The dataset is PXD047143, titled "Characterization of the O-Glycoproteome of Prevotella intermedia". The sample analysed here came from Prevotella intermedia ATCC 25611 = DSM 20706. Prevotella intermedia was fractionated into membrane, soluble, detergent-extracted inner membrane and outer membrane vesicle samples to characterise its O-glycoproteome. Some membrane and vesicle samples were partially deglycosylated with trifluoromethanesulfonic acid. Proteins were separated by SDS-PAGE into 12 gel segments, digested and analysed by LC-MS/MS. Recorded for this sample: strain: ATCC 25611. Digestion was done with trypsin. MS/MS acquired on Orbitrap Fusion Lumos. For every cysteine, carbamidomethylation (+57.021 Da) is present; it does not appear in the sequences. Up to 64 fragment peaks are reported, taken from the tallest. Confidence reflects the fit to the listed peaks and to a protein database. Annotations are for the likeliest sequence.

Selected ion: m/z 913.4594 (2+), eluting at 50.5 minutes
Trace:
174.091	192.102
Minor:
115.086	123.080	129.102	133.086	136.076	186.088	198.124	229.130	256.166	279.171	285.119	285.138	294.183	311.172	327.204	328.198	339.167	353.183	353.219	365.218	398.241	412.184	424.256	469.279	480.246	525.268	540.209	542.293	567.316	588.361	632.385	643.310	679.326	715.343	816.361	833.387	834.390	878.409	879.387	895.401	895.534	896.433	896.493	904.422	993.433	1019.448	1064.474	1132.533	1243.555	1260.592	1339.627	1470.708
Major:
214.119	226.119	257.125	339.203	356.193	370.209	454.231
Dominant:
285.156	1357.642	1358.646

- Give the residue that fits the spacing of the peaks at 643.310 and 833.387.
  Delta = 190.077; match: tryptophan (W) with oxidation to kynurenine (residue mass 190.074).

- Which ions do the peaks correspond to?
    294.183 y2
  365.218 y3
  480.246 y4
  643.310 y5
  833.387 y6
  904.422 y7
  1019.448 y8
  1132.533 y9
  1260.592 y10
  1357.642 y11
  679.326 y11(2+)
  214.119 b2
  285.156 b3
  356.193 b4
  469.279 b5
  129.102 y1-H2O
  816.361 y6-NH3
  1243.555 y10-NH3
  1339.627 y11-H2O
  339.167 b4-NH3
  328.198 a4
  186.088 int(NA)
  198.124 int(PQ-CO)
  226.119 int(PQ)
  256.166 int(AAL)
  257.125 int(NAA)
  339.203 int(LPQ)
  353.219 int(AALP)
  370.209 int(NAAL)
  454.231 int(PQID)
  525.268 int(PQIDA)
  540.209 int(DAW[+3.9949]Y)
  715.343 int(PQIDAW[+3.9949])
  136.076 immonium Y
  1358.646 y11 isotope

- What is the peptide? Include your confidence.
  VNAALPQIDAW[+3.9949]YDAFK, 90%

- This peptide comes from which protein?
  Metalloendopeptidase PepO (CLI71_04170, A0A0S3UJX5), residues 641 to 656 (other genes whose proteins hold it: 7).